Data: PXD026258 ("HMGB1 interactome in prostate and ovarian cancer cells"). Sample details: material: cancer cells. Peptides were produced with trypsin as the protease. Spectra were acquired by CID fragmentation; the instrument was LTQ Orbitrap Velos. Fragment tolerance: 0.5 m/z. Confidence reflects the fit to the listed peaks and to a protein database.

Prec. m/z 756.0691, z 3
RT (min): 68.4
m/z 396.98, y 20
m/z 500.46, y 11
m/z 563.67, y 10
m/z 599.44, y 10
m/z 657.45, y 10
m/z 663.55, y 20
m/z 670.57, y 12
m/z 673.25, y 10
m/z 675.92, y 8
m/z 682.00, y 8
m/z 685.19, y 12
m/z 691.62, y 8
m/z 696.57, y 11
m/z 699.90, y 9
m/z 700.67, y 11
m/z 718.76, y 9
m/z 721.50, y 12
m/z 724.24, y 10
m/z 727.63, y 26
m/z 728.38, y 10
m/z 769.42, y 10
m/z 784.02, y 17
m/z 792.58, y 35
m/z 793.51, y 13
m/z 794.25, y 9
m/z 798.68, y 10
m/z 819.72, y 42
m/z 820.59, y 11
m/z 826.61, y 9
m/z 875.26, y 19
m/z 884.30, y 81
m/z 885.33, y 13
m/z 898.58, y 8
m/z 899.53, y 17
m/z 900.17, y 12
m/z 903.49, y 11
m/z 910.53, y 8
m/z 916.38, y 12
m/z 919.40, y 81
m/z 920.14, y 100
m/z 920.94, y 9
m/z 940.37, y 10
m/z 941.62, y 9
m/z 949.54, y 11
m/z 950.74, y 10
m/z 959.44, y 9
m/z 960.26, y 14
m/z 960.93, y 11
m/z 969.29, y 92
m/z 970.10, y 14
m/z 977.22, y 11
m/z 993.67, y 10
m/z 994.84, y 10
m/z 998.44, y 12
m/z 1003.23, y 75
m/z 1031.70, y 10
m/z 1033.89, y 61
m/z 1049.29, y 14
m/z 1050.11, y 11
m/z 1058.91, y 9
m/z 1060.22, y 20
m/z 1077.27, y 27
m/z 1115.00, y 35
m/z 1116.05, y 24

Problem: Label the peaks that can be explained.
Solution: y6 599.44, y13^2+ 663.55, b13^2+ 685.19, y14^2+ 727.63, y8 769.42, y15^2+ 784.02, y16^2+ 819.72, y17^2+ 884.30, y9 898.58, y18^2+ 919.40, b18^2+ 959.44, y19^2+ 969.29, b19^2+ 1003.23, b20^2+ 1031.70, y20^2+ 1033.89, b21^2+ 1060.22, y21^2+ 1077.27

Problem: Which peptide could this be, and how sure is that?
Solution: LSEVAEAIQTVKVEVAHISGGE - near certain

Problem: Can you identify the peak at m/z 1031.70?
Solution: Ion: b20^2+. m/z: 1031.70. Corresponds to the first 20 residues (LSEVAEAIQTVKVEVAHISG), charge 2+.